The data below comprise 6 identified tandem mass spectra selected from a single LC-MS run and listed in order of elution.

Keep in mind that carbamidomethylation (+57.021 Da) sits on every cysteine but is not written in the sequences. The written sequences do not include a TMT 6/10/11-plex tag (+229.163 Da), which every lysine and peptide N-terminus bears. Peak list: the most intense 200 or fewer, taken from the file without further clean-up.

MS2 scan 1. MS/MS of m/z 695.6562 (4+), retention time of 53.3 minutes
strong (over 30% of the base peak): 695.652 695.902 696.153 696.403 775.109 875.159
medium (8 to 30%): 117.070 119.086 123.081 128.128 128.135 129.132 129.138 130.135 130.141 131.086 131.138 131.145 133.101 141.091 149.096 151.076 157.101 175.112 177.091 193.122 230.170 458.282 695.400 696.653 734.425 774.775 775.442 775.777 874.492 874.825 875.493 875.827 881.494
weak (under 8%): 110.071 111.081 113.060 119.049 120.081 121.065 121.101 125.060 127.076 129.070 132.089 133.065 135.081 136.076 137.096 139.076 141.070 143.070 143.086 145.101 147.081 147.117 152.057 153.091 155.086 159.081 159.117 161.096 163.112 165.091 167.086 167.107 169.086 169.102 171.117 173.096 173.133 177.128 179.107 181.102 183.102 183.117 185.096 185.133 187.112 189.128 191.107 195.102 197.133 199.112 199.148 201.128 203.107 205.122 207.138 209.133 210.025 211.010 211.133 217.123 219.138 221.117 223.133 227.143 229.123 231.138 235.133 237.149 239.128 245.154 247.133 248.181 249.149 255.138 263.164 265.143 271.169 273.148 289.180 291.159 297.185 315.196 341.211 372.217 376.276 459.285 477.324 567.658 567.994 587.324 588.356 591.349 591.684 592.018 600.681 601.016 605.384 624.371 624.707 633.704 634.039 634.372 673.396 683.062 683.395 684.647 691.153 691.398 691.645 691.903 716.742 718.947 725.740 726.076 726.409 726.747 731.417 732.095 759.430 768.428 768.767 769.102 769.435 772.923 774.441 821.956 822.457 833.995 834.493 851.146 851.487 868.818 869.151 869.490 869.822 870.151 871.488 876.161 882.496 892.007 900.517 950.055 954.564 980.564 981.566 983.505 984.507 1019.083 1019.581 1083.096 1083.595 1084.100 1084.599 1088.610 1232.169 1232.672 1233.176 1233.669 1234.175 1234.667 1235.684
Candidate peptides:
1) LDEREAGITEKVVFEQTK (0.99)
Fragment assignments: 376.276 y1, 477.324 y2, 605.384 y3, 734.425 y4, 881.494 y5, 980.564 y6, 718.947 y8^2+, 833.995 y10^2+, 954.564 y13^2+, 1019.083 y14^2+, 774.775 y16^3+, 458.282 b2, 587.324 b3, 372.217 b4^2+, 567.658 b11^3+, 900.517 b12^2+, 600.681 b12^3+, 950.055 b13^2+, 633.704 b13^3+, 725.740 b15^3+, 768.428 b16^3+, 588.356 y3-NH3, 983.505 b7-NH3, 892.007 b12-NH3^2+, 691.153 prec-H2O^4+, 691.398 prec-NH3^4+, 695.652 prec^4+, 120.081 imm F, 230.170 tag ion, 128.128 reporter, 128.135 reporter, 129.132 reporter, 129.138 reporter, 130.135 reporter, 130.141 reporter, 131.138 reporter, 131.145 reporter, 459.285 b2 isotope, 567.994 b11^3+ isotope, 601.016 b12^3+ isotope, 634.039 b13^3+ isotope, 634.372 b13^3+ 2nd isotope, 691.645 prec-NH3^4+ isotope, 695.902 prec^4+ isotope, 696.153 prec^4+ 2nd isotope, 696.403 prec^4+ 3rd isotope, 726.076 b15^3+ isotope, 726.409 b15^3+ 2nd isotope, 726.747 b15^3+ 3rd isotope, 768.767 b16^3+ isotope, 769.102 b16^3+ 2nd isotope, 769.435 b16^3+ 3rd isotope, 775.109 y16^3+ isotope, 775.442 y16^3+ 2nd isotope, 775.777 y16^3+ 3rd isotope, 834.493 y10^2+ isotope, 882.496 y5 isotope, 981.566 y6 isotope, 984.507 b7-NH3 isotope, 1019.581 y14^2+ isotope

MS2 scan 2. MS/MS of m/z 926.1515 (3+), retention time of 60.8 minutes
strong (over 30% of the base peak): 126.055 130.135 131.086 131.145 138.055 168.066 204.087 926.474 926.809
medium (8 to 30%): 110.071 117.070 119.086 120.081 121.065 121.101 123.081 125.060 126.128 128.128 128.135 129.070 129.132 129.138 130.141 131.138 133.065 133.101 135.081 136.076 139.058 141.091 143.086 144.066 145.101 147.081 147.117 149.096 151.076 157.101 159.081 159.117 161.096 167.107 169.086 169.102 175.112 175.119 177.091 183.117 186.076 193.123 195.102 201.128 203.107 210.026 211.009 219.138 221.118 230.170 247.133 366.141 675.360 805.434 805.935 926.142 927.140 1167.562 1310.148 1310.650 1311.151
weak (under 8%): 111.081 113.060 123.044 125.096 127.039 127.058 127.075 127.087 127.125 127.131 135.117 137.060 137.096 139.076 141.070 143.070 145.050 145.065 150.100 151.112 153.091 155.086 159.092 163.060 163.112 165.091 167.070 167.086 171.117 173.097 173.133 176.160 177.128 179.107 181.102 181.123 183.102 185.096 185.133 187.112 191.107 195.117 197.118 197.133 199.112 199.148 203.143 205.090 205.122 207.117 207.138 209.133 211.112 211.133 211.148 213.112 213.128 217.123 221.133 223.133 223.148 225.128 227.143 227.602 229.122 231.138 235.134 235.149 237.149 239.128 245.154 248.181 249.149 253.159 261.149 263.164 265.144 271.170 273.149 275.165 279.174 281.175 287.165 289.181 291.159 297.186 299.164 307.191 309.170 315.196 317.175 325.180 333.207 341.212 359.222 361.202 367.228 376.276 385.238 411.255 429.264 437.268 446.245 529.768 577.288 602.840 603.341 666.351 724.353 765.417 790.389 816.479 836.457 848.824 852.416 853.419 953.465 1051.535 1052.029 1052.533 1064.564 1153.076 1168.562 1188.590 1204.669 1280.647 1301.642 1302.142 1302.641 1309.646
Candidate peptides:
1) TDMFQTVDLYEGKDMAAVQR (0.90)
Fragment assignments: 175.119 y1, 237.149 y4^2+, 675.360 y6, 790.389 y7, 1204.669 y9, 602.840 y9^2+, 805.434 y12^2+, 446.245 b2, 577.288 b3, 724.353 b4, 852.416 b5, 953.465 b6, 1167.562 b8, 1280.647 b9, 1051.535 b14^2+, 1301.642 b19^2+, 926.142 prec^3+, 120.081 imm F, 136.076 imm Y, 230.170 tag ion, 126.128 reporter, 127.125 reporter, 127.131 reporter, 128.128 reporter, 128.135 reporter, 129.132 reporter, 129.138 reporter, 130.135 reporter, 130.141 reporter, 131.138 reporter, 131.145 reporter, 603.341 y9^2+ isotope, 805.935 y12^2+ isotope, 853.419 b5 isotope, 926.474 prec^3+ isotope, 926.809 prec^3+ 2nd isotope, 927.140 prec^3+ 3rd isotope, 1052.029 b14^2+ isotope, 1052.533 b14^2+ 2nd isotope, 1168.562 b8 isotope, 1302.142 b19^2+ isotope, 1302.641 b19^2+ 2nd isotope

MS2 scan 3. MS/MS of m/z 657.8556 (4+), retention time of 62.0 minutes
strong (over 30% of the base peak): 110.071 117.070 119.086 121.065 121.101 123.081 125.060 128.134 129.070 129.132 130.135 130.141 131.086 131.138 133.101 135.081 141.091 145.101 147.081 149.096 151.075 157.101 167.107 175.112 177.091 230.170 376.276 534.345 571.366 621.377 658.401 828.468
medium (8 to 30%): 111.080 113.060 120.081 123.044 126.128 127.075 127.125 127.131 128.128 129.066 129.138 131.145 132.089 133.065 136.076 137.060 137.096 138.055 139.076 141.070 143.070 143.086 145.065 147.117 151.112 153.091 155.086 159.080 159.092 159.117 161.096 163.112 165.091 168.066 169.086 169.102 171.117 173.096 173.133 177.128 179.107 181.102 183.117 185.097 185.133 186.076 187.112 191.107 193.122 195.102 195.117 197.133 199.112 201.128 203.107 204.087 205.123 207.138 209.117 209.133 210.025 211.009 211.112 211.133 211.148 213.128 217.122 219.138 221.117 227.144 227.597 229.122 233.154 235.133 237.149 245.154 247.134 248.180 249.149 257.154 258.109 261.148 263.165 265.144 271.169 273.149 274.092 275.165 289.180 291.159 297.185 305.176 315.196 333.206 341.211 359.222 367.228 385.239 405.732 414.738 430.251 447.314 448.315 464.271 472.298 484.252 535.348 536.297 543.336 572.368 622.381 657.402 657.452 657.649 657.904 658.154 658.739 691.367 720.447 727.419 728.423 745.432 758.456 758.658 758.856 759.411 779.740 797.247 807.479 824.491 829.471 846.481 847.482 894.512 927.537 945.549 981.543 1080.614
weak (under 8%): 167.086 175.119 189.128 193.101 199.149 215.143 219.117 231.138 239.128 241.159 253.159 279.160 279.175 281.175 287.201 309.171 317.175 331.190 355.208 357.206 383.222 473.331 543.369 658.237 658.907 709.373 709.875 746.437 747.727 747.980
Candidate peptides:
1) ELVSSTVSGAQEMVSSSVSSAK (0.99)
Fragment assignments: 376.276 y1, 447.314 y2, 534.345 y3, 621.377 y4, 720.447 y5, 807.479 y6, 894.512 y7, 981.543 y8, 1080.614 y9, 472.298 b2, 571.366 b3, 745.432 b5, 846.481 b6, 945.549 b7, 727.419 b5-H2O, 828.468 b6-H2O, 927.537 b7-H2O, 543.369 a3, 230.170 tag ion, 126.128 reporter, 127.125 reporter, 127.131 reporter, 128.128 reporter, 128.134 reporter, 129.132 reporter, 129.138 reporter, 130.135 reporter, 130.141 reporter, 131.138 reporter, 131.145 reporter, 448.315 y2 isotope, 535.348 y3 isotope, 572.368 b3 isotope, 622.381 y4 isotope, 728.423 b5-H2O isotope, 746.437 b5 isotope, 829.471 b6-H2O isotope, 847.482 b6 isotope

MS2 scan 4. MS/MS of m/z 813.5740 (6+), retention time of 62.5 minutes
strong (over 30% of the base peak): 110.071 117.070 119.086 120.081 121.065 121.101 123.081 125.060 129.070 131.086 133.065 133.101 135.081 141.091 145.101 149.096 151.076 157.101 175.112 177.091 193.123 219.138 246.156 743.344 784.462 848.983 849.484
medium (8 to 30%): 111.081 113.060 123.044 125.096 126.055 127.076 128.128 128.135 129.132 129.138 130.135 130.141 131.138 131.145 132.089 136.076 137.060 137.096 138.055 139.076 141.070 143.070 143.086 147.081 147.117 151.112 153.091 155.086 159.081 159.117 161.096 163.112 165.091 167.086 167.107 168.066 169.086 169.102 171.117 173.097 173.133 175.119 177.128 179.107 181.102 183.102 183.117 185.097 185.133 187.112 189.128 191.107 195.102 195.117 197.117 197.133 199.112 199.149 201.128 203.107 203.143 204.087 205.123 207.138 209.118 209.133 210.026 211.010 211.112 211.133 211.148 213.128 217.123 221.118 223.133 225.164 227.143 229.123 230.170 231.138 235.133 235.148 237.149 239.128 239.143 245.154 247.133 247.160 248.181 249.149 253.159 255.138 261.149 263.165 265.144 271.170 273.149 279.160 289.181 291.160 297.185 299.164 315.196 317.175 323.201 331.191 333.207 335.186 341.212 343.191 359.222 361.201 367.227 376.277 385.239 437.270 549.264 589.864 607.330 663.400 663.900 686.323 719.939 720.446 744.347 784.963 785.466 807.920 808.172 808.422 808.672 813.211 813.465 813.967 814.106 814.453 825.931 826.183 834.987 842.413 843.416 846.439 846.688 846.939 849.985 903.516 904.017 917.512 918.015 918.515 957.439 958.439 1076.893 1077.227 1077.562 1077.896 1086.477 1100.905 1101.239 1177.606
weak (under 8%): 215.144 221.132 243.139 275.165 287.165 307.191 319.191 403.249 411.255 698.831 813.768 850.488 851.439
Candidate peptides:
1) VYDLTKFLEEHPGGEEVLREQAGGDATENFEDVGHSTDAR (0.90)
Fragment assignments: 175.119 y1, 246.156 y2, 549.264 y5, 686.323 y6, 743.344 y7, 842.413 y8, 957.439 y9, 1086.477 y10, 607.330 b3, 589.864 b6^2+, 663.400 b7^2+, 719.939 b8^2+, 784.462 b9^2+, 848.983 b10^2+, 917.512 b11^2+, 1076.893 b25^3+, 110.071 imm H, 120.081 imm F, 136.076 imm Y, 230.170 tag ion, 128.128 reporter, 128.135 reporter, 129.132 reporter, 129.138 reporter, 130.135 reporter, 130.141 reporter, 131.138 reporter, 131.145 reporter, 247.160 y2 isotope, 663.900 b7^2+ isotope, 720.446 b8^2+ isotope, 744.347 y7 isotope, 784.963 b9^2+ isotope, 785.466 b9^2+ 2nd isotope, 843.416 y8 isotope, 849.484 b10^2+ isotope, 849.985 b10^2+ 2nd isotope, 850.488 b10^2+ 3rd isotope, 918.015 b11^2+ isotope, 918.515 b11^2+ 2nd isotope, 958.439 y9 isotope, 1077.227 b25^3+ isotope, 1077.562 b25^3+ 2nd isotope, 1077.896 b25^3+ 3rd isotope

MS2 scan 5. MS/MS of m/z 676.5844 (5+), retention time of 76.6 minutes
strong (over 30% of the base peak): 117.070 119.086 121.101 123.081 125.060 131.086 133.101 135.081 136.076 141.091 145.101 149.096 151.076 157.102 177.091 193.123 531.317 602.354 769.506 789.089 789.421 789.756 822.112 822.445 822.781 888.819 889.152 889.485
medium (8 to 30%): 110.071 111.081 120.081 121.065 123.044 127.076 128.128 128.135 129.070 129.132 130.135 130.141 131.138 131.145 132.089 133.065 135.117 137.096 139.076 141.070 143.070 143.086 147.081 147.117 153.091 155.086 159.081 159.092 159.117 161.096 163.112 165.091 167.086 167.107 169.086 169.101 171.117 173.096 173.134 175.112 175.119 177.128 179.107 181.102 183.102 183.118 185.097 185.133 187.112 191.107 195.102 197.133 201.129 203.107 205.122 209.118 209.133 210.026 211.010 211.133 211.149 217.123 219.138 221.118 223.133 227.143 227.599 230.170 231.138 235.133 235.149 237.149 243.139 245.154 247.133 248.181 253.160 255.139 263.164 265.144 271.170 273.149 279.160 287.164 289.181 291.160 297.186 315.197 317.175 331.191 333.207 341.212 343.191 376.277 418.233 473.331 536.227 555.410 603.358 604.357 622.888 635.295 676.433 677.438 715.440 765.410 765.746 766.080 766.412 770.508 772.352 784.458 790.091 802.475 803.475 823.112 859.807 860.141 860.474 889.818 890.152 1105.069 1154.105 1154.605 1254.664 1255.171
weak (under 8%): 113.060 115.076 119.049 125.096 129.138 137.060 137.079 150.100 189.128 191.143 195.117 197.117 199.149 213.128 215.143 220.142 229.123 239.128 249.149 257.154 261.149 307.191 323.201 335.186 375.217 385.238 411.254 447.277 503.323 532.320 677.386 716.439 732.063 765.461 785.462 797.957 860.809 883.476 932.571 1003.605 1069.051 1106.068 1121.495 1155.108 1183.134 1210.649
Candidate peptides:
1) MGLAISLVATEKEKVWYHVCSNR (0.99)
Fragment assignments: 175.119 y1, 536.227 y4, 635.295 y5, 772.352 y6, 1121.495 y8, 765.410 y14^3+, 1183.134 y15^2+, 789.089 y15^3+, 822.112 y16^3+, 859.807 y17^3+, 888.819 y18^3+, 418.233 b2, 531.317 b3, 602.354 b4, 715.440 b5, 802.475 b6, 784.458 b6-H2O, 503.323 a3, 110.071 imm H, 136.076 imm Y, 159.092 imm W, 230.170 tag ion, 128.128 reporter, 128.135 reporter, 129.132 reporter, 129.138 reporter, 130.135 reporter, 130.141 reporter, 131.138 reporter, 131.145 reporter, 137.079 imm Y isotope, 532.320 b3 isotope, 603.358 b4 isotope, 604.357 b4 2nd isotope, 716.439 b5 isotope, 765.746 y14^3+ isotope, 766.080 y14^3+ 2nd isotope, 766.412 y14^3+ 3rd isotope, 785.462 b6-H2O isotope, 789.421 y15^3+ isotope, 789.756 y15^3+ 2nd isotope, 790.091 y15^3+ 3rd isotope, 803.475 b6 isotope, 822.445 y16^3+ isotope, 822.781 y16^3+ 2nd isotope, 823.112 y16^3+ 3rd isotope, 860.141 y17^3+ isotope, 860.474 y17^3+ 2nd isotope, 860.809 y17^3+ 3rd isotope, 889.152 y18^3+ isotope, 889.485 y18^3+ 2nd isotope, 889.818 y18^3+ 3rd isotope

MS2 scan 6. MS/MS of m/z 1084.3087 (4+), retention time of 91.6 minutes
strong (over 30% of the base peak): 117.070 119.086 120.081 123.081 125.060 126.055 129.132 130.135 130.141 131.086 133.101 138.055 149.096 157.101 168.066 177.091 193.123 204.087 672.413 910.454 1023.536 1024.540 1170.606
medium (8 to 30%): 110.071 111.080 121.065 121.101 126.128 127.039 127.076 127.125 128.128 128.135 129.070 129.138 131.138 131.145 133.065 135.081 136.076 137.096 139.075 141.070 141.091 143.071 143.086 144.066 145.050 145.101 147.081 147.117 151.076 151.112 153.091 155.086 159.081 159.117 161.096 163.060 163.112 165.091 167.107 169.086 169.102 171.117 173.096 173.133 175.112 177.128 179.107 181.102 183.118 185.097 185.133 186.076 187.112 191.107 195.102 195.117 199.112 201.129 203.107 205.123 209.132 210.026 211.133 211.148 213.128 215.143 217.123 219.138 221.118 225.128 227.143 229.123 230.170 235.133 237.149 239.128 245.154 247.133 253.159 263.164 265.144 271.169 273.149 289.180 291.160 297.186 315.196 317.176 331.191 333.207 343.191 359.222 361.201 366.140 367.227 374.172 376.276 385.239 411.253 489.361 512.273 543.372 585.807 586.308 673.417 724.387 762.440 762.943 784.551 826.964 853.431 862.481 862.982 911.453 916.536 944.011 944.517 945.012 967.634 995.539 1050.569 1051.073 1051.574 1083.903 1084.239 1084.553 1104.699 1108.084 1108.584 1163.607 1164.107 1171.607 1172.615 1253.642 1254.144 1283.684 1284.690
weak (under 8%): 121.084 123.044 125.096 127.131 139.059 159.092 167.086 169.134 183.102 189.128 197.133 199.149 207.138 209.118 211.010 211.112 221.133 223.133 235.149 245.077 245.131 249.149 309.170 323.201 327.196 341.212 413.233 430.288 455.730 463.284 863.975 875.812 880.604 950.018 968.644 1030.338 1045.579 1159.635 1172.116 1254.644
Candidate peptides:
1) FAFEEGLFLMADEVYQDNVYAEGSQFHSFKK (0.90)
Fragment assignments: 376.276 y1, 880.604 y3, 967.634 y4, 1104.699 y5, 762.440 y9^2+, 826.964 y10^2+, 862.481 y11^2+, 944.011 y12^2+, 1050.569 y14^2+, 1108.084 y15^2+, 1253.642 y17^2+, 724.387 b4, 853.431 b5, 910.454 b6, 1023.536 b7, 1170.606 b8, 1283.684 b9, 1163.607 y16-NH3^2+, 995.539 a7, 110.071 imm H, 120.081 imm F, 136.076 imm Y, 230.170 tag ion, 126.128 reporter, 127.125 reporter, 127.131 reporter, 128.128 reporter, 128.135 reporter, 129.132 reporter, 129.138 reporter, 130.135 reporter, 130.141 reporter, 131.138 reporter, 131.145 reporter, 121.084 imm F isotope, 762.943 y9^2+ isotope, 862.982 y11^2+ isotope, 911.453 b6 isotope, 944.517 y12^2+ isotope, 945.012 y12^2+ 2nd isotope, 968.644 y4 isotope, 1024.540 b7 isotope, 1051.073 y14^2+ isotope, 1051.574 y14^2+ 2nd isotope, 1108.584 y15^2+ isotope, 1164.107 y16-NH3^2+ isotope, 1171.607 b8 isotope, 1172.615 b8 2nd isotope, 1254.144 y17^2+ isotope, 1254.644 y17^2+ 2nd isotope, 1284.690 b9 isotope

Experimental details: Species of origin: Mus musculus. This study builds a tissue-resolved N-glycoproteome and proteome atlas of adult male and female C57BL/6N mice across 19 tissues to find sex-linked glycosylation differences. For each tissue, digests from five male and five female mice plus a pooled reference were TMT11plex-labelled, then analysed as HILIC-enriched glycopeptide and unenriched peptide fractions. Peptides were produced with trypsin as the protease. Instrument and fragmentation method: Orbitrap Exploris 240, HCD.